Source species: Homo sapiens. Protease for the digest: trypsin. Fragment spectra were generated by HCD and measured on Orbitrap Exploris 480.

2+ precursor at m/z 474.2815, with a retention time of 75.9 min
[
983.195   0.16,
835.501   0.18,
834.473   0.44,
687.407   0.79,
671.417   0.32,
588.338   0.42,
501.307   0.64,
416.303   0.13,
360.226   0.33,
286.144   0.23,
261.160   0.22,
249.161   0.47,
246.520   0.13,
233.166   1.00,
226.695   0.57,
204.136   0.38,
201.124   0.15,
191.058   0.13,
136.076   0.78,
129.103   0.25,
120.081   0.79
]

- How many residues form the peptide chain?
  Peptide length = 9 residues.

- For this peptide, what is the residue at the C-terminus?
  Lysine [K].

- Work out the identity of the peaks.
  y2 +GK 204.136
y7 687.407
y8 +F 834.473
b2 +IF 261.160
b3 +V 360.226
b5 +DI 588.338
y1-H2O 129.103
a2 233.166
imm F 120.081

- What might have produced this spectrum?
  IFVDIGVGK
Chance of being right: 0.99
Next best: nothing close

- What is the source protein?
  S1 RNA-binding domain-containing protein 1 (SRBD1, Q8N5C6), residues 934 to 942.

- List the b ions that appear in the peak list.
  b2, b3 and b5.

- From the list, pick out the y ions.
  y2, y7 and y8.